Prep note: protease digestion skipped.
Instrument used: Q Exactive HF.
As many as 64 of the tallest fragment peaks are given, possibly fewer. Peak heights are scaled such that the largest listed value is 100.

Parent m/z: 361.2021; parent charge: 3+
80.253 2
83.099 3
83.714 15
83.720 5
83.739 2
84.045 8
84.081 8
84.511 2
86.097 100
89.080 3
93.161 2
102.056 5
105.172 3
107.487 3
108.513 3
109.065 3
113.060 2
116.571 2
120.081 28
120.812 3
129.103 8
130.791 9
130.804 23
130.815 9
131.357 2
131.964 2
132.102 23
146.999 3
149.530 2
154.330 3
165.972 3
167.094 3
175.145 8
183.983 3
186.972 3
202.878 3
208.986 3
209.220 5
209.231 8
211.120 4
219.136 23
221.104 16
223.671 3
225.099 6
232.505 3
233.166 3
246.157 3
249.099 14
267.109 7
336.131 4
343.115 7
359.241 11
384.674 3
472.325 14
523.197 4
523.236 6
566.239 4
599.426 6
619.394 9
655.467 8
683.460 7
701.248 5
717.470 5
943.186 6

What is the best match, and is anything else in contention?
THSHFLARL, 0.95

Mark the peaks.
| m/z | ion |
|---|---|
| 132.102 | y_1 |
| 359.241 | y_3 |
| 472.325 | y_4 |
| 619.394 | y_5 |
| 221.104 | b_2-H2O |
| 211.120 | a_2 |
| 225.099 | internal HS |
| 86.097 | imm L/I |
| 120.081 | imm F |

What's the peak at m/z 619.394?
m/z 619.394: y_5, the last 5 residues (FLARL), charge 1+.

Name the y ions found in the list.
y1, y3, y4 and y5.

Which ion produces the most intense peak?
The peak at m/z 86.097 comes from imm L/I, that is, the immonium ion of leucine or isoleucine.

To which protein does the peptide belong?
Rho guanine nucleotide exchange factor 18 (ARHGEF18, Q6ZSZ5), residues 501 to 509.